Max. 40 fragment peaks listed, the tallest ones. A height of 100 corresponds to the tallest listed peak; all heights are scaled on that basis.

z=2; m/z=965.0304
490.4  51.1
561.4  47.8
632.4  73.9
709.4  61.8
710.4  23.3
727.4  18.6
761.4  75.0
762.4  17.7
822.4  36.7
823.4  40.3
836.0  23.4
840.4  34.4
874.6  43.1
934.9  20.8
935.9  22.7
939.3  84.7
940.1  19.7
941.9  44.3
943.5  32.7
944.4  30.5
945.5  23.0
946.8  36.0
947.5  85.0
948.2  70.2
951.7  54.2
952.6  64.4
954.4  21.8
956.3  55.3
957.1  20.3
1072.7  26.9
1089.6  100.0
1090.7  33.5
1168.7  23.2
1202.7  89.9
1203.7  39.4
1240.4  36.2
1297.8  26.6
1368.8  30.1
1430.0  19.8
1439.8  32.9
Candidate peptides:
  EELQNLIQSLEAANK[+229.1629] (near certain)
Modified residues: a TMT 6/10/11-plex tag on K15 | Molecular formula: C80[13C]4H142N21[15N]O29 | Calculated monoisotopic mass: 1928.0418 Da | Error: +2.3 ppm | Explained intensity: 55% | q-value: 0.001 | Taxon: Homo sapiens | Neutral mass: 1928.046 Da
Matched peaks: y(2) (490.4); y(3) (561.4); y(4) (632.4); y(5) (761.4); y(6) (874.6); y(8) (1089.6); y(9) (1202.7); y(11) (1430.0); y(13)^2+ (836.0); b(6) (727.4); b(7) (840.4); b(10) (1168.7); b(12) (1368.8); b(13) (1439.8); b(6)-H2O (709.4); b(7)-H2O (822.4); b(11) or y(10)-H2O (1297.8); parent-H2O^2+ (956.3); y(5) iso1 (762.4); y(8) iso1 (1090.7); y(9) iso1 (1203.7)

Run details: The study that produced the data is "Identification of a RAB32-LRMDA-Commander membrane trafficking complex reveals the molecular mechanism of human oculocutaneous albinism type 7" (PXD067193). Origin (species): Homo sapiens. Experimental condition: material: GFP-trap pulldown from cultured cells; treatment: GFP-trap pull-down; method: TMT 10plex, high-pH fractionated, SPS-MS3, Proteome Discoverer result file. Proteolytic enzyme: trypsin. Fragmentation = CID. Fragment masses are of low resolution, good to about 0.5 m/z.